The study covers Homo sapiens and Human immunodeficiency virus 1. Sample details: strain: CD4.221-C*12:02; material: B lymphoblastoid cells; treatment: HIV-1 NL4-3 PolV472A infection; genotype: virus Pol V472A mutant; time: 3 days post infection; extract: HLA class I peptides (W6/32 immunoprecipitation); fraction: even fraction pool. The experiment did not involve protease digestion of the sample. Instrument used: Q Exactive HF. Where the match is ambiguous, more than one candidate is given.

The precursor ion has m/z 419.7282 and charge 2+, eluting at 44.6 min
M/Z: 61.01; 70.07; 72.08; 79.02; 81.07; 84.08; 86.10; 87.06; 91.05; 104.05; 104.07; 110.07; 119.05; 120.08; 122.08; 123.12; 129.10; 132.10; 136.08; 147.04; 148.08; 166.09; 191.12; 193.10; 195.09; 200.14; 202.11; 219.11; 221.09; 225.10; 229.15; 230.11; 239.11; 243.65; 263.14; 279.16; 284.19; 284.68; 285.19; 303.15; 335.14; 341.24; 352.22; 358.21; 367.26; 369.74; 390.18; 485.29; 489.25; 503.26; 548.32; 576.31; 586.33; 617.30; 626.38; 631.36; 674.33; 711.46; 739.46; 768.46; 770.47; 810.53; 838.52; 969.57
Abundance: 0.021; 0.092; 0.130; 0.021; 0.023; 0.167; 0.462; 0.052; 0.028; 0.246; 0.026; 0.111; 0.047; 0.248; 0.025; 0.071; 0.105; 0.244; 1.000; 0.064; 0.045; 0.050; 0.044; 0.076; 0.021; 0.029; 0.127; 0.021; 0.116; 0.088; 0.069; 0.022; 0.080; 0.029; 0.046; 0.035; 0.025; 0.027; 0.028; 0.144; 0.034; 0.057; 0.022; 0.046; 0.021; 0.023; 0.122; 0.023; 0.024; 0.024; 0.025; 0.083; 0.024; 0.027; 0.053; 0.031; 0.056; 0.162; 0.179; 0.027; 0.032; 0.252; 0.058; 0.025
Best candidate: FAKSAAML
How sure: leaning, 65%
Observed mass: 837.442 Da
Peak labels: 84.08 -> imm(K-NH3); 86.10 -> imm(L/I); 104.05 -> imm(M); 120.08 -> imm(F); 132.10 -> y1; 191.12 -> a2; 219.11 -> b2; 230.11 -> internal SAA; 263.14 -> y2; 358.21 -> internal AKSA; 548.32 -> a6; 576.31 -> b6